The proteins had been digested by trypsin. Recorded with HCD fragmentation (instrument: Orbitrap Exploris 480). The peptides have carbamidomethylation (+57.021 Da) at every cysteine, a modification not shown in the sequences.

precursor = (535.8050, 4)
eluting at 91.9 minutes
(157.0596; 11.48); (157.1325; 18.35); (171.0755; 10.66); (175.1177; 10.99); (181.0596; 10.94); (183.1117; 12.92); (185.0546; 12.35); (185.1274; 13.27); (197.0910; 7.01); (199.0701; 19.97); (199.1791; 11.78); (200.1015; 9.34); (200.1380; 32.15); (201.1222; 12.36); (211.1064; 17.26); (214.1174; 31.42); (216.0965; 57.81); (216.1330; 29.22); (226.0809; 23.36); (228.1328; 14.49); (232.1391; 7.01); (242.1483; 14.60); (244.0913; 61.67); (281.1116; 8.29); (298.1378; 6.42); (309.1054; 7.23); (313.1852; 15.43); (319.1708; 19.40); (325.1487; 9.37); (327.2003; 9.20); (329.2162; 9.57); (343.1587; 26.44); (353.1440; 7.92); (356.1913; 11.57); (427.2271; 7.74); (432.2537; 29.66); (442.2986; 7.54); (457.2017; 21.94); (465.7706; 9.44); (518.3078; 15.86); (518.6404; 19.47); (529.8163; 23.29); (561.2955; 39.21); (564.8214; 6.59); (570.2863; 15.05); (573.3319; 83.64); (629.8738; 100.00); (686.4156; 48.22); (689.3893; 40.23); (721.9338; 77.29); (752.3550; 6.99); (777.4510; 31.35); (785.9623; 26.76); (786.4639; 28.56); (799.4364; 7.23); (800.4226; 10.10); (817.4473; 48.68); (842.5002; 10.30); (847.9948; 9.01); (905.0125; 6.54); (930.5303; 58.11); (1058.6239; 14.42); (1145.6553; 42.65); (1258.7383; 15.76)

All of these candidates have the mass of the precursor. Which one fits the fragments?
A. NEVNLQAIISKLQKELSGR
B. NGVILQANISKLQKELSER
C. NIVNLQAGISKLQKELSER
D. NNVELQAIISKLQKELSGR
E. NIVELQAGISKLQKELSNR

Best fit: A
Compare the matched b and y ions: 23 for A, 1 for B, 3 for C, 21 for D and 3 for E.

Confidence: almost certain
Assignments:
internal AI-CO: 157.1325
y1: 175.1177
internal IS-H2O: 183.1117
internal AI: 185.1274
internal QA: 200.1015
internal NL-CO: 200.1380
internal IS: 201.1222
internal VN: 214.1174
a2: 216.0965
internal SK: 216.1330
b2-H2O: 226.0809
internal NL: 228.1328
y2: 232.1391
internal LQ: 242.1483
b2: 244.0913
internal LQA: 313.1852
y3: 319.1708
b3-H2O: 325.1487
internal VNL: 327.2003
internal ISK: 329.2162
b3: 343.1587
internal NLQ: 356.1913
internal NLQA: 427.2271
y4: 432.2537
internal IISK: 442.2986
b4: 457.2017
y8²⁺: 465.7706
y9²⁺: 529.8163
y5: 561.2955
y10-NH3²⁺: 564.8214
b5: 570.2863
y10²⁺: 573.3319
y11²⁺: 629.8738
y12²⁺: 686.4156
y6: 689.3893
y13²⁺: 721.9338
b7-NH3: 752.3550
y14-NH3²⁺: 777.4510
y14²⁺: 785.9623
y14²⁺ M+1: 786.4639
y7-H2O: 799.4364
y7-NH3: 800.4226
y7: 817.4473
y15²⁺: 842.5002
y8: 930.5303
y9: 1058.6239
y10: 1145.6553
y11: 1258.7383